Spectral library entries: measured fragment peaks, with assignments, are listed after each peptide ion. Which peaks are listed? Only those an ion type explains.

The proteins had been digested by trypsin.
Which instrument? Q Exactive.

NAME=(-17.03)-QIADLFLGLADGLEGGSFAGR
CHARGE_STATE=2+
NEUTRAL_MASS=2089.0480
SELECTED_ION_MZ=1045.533
Ion m/z  I  label
112.087  2  imm R-NH3
120.081  5  imm F
158.093  2  y1-NH3
159.076  1  internal-AD-CO
175.119  6  y1
187.072  9  internal-AD
197.129  5  a2
215.114  1  y2-NH3
225.123  5  b2
232.141  8  y2
233.165  3  internal-LF-CO
261.160  1  internal-LF
286.149  2  y3-NH3
296.161  12  b3
300.155  5  internal-IAD
303.177  4  y3
318.180  2  internal-FLG
376.185  1  internal-DLF
383.193  7  a4
411.188  100  b4
450.246  3  y4
496.278  22  a5
524.273  55  b5
537.277  2  y5
594.297  3  y6
634.294  1  y7-NH3
651.321  26  y7
671.341  21  b6
762.348  1  y8-H2O
780.366  13  y8
784.417  4  b7
841.443  7  b8
893.445  2  y9
933.444  2  y10-NH3
950.469  48  y10
1047.478  1  y11-H2O
1048.464  1  y11-NH3
1065.498  23  y11
1118.521  2  y12-H2O
1136.533  39  y12
1249.615  6  y13
1306.641  65  y14
1566.788  5  y16
END
Est. probability: 0.99

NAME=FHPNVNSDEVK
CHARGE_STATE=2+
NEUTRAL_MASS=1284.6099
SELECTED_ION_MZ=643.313
Ion m/z  I  label
102.055  1  imm E
110.072  18  imm H
120.081  2  imm F
129.102  11  y1-H2O
130.086  2  y1-NH3
147.113  7  y1
212.104  7  internal-PN
246.182  2  y2
257.140  28  a2
285.135  64  b2
311.171  2  internal-PNV
357.215  3  y3-H2O
375.226  1  y3
425.215  2  internal-PNVN
490.251  2  y4
501.250  4  y9²⁺
577.284  6  y5
627.276  7  internal-PNVNSD
691.328  6  y6
790.397  9  y7
904.442  5  y8
983.485  2  y9-H2O
984.469  3  y9-NH3
1001.492  100  y9
1138.561  5  y10
END
Est. probability: 0.99